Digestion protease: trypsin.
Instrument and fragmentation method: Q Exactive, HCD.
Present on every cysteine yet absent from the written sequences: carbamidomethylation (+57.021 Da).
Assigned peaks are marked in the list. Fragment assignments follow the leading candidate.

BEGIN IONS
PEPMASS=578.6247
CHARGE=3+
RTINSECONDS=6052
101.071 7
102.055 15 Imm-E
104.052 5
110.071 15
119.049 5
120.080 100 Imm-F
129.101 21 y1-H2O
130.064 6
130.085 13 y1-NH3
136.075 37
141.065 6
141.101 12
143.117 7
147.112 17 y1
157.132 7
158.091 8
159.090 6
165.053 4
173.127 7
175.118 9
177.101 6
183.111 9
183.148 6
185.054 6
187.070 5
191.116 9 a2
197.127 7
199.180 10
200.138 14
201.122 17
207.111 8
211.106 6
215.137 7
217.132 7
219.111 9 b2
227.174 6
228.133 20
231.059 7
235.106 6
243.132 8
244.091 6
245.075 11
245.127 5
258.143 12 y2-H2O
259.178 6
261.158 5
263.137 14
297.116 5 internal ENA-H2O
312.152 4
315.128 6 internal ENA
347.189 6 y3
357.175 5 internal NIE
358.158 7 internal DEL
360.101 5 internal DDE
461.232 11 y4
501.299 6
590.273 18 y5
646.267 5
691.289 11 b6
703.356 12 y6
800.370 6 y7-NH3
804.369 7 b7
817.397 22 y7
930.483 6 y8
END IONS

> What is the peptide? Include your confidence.
1. FADDELLLNIENAEK [very strong]